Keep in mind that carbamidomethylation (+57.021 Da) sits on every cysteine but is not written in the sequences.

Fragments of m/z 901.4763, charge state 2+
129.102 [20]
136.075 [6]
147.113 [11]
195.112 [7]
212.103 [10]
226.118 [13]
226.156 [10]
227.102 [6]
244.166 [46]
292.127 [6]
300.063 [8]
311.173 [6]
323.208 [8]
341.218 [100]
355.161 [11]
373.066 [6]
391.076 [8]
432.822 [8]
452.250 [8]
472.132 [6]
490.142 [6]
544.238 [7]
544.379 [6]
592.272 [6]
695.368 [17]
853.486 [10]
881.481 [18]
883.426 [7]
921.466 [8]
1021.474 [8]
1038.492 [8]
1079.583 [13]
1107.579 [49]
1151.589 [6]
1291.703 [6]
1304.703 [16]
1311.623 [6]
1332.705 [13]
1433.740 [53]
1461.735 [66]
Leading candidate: PNVAERTIPEPQEPPK
Conf.: very strong, 99%
Modified residues: none; Formula: C79H128N22O26; Precursor mass error: +0.6 ppm; Explained intensity: 83%; Residues the ladder does not order: P1-N2, A4-E5, R6-I8, P9-E10, P11-Q12
Peak identities:
147.113  y_1
244.166  y_2
341.218  y_3
695.368  y_6
921.466  y_8
1291.703  y_11
212.103  b_2
311.173  b_3
881.481  b_8
1107.579  b_10
1332.705  b_12
1461.735  b_13
129.102  y_1-H2O
226.156  y_2-H2O
323.208  y_3-H2O
452.250  y_4-H2O
853.486  a_8
1079.583  a_10
1304.703  a_12
1433.740  a_13
195.112  int. PP
226.118  int. PQ
227.102  int. PE
355.161  int. EPQ

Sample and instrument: Recorded for this sample: run type: standard. Fragmented using HCD. Sample: chemically synthesised peptides.